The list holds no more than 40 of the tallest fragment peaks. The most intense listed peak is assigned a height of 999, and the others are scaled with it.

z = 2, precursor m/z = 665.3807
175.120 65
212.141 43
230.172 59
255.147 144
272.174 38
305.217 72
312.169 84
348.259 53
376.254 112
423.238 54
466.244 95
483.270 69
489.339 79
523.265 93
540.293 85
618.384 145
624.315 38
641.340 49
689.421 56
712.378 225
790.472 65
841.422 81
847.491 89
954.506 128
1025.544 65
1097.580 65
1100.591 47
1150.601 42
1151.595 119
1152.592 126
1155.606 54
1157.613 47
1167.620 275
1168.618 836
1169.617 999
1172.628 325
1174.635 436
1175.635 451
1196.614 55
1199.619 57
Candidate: (tmtpro)-ALEATGPGGPR (secure)
Mods: a TMTpro tag on the N-terminus
Monoisotopic mass: 1328.7373 Da
Precursor mass error: +7.2 ppm
Explained intensity: 31%
Bond coverage: 8 of 10
From protein: Centrosomal protein of 131 kDa (Cep131, Q62036)
Residues: 58-68
Measured neutral mass: 1328.747 Da
Residues whose order the peaks leave open: P7-G9
Fragment annotation:
175.120 65 y1
212.141 43 unassigned
230.172 59 unassigned
255.147 144 y2-NH3
272.174 38 y2
305.217 72 tag ion
312.169 84 y3-NH3
348.259 53 a1
376.254 112 b1
423.238 54 unassigned
466.244 95 y5-NH3
483.270 69 y5
489.339 79 b2
523.265 93 y6-NH3
540.293 85 y6
618.384 145 b3
624.315 38 y7-NH3
641.340 49 y7
689.421 56 b4
712.378 225 y8
790.472 65 b5
841.422 81 y9
847.491 89 b6
954.506 128 y10
1025.544 65 unassigned
1097.580 65 unassigned
1100.591 47 unassigned
1150.601 42 unassigned
1151.595 119 unassigned
1152.592 126 unassigned
1155.606 54 unassigned
1157.613 47 unassigned
1167.620 275 unassigned
1168.618 836 unassigned
1169.617 999 unassigned
1172.628 325 unassigned
1174.635 436 unassigned
1175.635 451 unassigned
1196.614 55 unassigned
1199.619 57 unassigned

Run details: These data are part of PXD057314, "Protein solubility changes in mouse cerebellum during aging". Sample species: Mus musculus. Sample details: run type: fraction series; material: cerebellum; fraction: 54. Protease used: trypsin. Fragmentation: HCD; instrument: Orbitrap Exploris 480.